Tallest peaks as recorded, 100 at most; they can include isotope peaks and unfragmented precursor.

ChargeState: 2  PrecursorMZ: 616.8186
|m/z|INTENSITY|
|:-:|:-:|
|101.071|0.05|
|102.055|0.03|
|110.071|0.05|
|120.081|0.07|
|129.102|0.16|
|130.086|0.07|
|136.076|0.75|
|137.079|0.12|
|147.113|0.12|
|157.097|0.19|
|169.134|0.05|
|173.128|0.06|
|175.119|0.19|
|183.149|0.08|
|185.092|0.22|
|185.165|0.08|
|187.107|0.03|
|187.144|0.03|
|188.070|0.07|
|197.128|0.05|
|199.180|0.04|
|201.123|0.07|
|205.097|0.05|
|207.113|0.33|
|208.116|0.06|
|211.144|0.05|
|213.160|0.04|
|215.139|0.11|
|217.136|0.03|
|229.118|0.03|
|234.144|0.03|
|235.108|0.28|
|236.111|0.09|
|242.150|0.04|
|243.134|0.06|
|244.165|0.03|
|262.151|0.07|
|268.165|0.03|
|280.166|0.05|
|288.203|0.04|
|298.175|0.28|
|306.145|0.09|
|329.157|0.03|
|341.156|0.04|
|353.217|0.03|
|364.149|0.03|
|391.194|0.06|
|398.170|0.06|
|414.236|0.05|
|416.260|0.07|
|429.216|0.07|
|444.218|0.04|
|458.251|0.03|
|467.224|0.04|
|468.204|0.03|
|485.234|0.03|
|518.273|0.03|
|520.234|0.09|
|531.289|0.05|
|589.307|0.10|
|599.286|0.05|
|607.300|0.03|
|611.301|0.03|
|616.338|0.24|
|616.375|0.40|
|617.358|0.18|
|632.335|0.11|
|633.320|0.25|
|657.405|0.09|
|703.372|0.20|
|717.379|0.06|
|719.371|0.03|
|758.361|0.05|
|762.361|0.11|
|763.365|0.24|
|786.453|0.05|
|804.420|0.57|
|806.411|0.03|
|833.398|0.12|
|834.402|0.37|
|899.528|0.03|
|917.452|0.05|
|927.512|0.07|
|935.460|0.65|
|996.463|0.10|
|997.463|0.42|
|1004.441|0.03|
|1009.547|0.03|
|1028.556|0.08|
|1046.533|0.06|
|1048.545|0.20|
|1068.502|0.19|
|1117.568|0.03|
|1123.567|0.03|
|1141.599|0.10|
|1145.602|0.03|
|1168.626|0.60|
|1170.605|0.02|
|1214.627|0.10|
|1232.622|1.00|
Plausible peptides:
- SPIMTATDVAAR | 0.99
Calculated mass: 1231.6231 Da
Precursor mass error: -0.3 ppm
Intensity explained: 32%
Bond coverage: 9 of 11
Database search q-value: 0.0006
Observed mass: 1231.623 Da
Order not fixed by the main ion series: V9-A11
Ion assignments: y1 at 175.119 | y4 at 416.260 | y5 at 531.289 | y6 at 632.335 | y7 at 703.372 | y8 at 804.420 | y9 at 935.460 | y10 at 1048.545 | y11 at 1145.602 | b2 at 185.092 | b3 at 298.175 | b4 at 429.216 | y9-H2O at 917.452 | b3-H2O at 280.166 | a2 at 157.097 | precursor at 1232.622 | internal VAA at 242.150

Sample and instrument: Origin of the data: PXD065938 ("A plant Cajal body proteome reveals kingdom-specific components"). organism=Nicotiana benthamiana. Recorded for this sample: material: leaf nuclear fractions and isolated Cajal bodies; extract: fluorescence-activated sorted nuclei and particles, crosslink reversed; method: label-free, Orbitrap Exploris 480, top20 HCD; pooled peak list. Protease for the digest: trypsin. The peak lists were processed by MaxQuant, which moves fragments of known charge to their 1+ m/z.